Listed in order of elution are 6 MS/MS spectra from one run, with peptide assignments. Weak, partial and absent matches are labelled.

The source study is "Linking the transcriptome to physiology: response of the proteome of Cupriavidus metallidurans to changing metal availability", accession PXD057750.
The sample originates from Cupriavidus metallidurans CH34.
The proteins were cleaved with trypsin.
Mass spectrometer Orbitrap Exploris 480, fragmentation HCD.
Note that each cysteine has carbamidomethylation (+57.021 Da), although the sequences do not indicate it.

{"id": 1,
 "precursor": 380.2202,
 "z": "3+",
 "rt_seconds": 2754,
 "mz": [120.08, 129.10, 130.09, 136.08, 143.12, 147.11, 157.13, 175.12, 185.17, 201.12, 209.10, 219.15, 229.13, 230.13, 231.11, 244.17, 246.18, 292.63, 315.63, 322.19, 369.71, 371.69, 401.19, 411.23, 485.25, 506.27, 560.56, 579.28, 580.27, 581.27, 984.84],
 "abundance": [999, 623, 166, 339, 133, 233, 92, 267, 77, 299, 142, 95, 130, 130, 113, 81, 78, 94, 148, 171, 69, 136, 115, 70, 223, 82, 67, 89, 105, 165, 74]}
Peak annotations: none made
First choice: not identified

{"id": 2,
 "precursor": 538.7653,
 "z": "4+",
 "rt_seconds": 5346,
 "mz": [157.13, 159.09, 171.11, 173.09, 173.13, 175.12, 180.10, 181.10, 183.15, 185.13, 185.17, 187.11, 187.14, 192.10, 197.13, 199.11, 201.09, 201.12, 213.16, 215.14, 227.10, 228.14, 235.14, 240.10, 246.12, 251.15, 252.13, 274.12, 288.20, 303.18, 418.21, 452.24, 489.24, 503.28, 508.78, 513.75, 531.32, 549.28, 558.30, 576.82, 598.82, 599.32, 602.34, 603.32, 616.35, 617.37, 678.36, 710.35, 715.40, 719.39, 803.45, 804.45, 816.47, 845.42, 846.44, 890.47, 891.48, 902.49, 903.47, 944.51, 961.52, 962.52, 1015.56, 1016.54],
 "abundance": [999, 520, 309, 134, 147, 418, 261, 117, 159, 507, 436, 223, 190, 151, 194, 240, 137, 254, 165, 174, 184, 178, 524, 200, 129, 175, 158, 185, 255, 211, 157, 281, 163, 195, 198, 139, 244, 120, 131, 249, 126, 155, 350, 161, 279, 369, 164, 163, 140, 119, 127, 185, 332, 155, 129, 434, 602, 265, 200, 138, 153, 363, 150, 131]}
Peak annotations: none made
First choice: unknown

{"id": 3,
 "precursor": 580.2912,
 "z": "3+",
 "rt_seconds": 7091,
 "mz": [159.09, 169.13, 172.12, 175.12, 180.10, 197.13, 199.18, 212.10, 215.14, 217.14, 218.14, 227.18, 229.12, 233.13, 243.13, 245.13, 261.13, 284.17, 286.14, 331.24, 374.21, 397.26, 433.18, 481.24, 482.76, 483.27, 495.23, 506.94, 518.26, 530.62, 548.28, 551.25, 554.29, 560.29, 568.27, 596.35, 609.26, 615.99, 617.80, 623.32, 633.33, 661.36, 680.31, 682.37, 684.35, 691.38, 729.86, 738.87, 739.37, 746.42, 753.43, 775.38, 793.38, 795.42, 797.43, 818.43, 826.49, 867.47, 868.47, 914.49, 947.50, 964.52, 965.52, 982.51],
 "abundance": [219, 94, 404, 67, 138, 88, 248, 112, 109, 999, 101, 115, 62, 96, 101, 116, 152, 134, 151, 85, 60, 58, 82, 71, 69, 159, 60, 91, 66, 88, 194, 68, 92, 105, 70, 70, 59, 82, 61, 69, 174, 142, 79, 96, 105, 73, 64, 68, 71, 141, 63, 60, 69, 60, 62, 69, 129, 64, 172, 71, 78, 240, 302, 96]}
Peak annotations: none made
First choice: no reliable match

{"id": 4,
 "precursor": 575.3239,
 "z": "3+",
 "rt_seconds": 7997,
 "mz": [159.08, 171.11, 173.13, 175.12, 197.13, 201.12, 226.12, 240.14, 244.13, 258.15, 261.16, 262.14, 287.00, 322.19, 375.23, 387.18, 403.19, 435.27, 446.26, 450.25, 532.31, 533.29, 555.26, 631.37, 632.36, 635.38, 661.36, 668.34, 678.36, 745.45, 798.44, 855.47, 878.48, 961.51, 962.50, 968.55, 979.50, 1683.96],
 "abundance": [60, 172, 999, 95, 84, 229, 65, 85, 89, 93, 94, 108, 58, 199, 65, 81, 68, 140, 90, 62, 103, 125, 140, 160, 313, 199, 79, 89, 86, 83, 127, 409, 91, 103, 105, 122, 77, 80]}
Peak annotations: none made
First choice: no confident match

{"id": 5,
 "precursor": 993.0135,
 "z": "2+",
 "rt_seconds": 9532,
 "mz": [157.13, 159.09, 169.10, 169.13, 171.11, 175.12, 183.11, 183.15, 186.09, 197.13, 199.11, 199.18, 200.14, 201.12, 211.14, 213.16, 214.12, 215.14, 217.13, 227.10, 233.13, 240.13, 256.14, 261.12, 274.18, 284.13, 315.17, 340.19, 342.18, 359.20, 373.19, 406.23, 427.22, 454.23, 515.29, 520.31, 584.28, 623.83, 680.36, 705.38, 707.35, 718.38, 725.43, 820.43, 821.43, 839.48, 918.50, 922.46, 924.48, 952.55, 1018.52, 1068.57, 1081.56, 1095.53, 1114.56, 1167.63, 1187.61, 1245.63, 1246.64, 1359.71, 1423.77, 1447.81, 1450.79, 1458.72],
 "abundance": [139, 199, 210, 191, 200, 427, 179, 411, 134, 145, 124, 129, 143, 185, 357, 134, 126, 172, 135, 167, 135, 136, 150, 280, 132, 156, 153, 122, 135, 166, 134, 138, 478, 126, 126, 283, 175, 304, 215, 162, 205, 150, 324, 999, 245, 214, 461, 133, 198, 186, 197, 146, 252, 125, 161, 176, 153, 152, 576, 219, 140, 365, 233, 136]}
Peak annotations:
- 159.09: Imm-W
- 171.11: b2
- 240.13: b3-H2O
- 406.23: y4
- 705.38: y6
- 1068.57: y9
- 1167.63: y10
First choice: VASYNPWVSLYWLTTGK
Certainty: 0.75

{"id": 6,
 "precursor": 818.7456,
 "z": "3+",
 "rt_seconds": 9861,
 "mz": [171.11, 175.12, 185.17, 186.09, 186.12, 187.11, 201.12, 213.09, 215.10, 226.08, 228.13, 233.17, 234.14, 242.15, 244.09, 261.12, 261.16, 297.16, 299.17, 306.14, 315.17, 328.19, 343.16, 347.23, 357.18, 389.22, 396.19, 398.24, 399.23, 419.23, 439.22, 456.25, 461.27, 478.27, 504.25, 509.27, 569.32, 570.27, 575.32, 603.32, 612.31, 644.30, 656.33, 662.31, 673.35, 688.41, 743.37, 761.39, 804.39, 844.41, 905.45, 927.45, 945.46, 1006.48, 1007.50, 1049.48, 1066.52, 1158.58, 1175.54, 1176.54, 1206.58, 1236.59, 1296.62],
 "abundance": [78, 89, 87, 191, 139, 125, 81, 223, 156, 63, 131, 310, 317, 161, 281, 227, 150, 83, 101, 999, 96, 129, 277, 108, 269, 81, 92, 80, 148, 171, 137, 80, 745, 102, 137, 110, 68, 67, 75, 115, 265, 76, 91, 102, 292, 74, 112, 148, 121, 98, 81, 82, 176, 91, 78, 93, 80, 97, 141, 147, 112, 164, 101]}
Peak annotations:
- 175.12: y1
- 306.14: b3
- 905.45: b8
- 1006.48: y9
- 1066.52: y19-NH3(2+)
- 1236.59: b11
First choice: YAASQVERYAPLVKSGAETEER
Certainty: 0.35